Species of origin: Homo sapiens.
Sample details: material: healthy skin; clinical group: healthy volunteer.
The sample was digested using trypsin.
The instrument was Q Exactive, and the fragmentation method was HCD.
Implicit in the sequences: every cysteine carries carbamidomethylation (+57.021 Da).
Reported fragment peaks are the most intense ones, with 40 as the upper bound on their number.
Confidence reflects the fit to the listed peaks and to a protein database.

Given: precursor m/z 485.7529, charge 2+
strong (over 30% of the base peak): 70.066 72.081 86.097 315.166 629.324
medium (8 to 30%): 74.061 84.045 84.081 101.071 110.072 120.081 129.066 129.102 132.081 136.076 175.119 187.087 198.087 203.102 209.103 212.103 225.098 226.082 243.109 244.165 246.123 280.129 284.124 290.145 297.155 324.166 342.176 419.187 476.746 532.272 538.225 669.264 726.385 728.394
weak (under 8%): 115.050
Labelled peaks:
70.066: immonium P
72.081: immonium V
84.045: immonium E-H2O
86.097: immonium L/I
101.071: a1
175.119: y1
225.098: b2-H2O
226.082: b2-NH3
243.109: b2
290.145: y2
315.166: y5^2+
324.166: b3-H2O
342.176: b3
419.187: y3
476.746: parent-H2O^2+
532.272: y4
629.324: y5
728.394: y6
Proposed peptide: QNVPLEDR (prob. 0.99)
PTMs: none
Formula: C40H67N13O15
Error: +3.4 ppm
Backbone bonds with an ion: 6 of 7
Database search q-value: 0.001
Protein's organism: Homo sapiens
Neutral mass: 969.491 Da
Residues whose order the peaks leave open: Q1-N2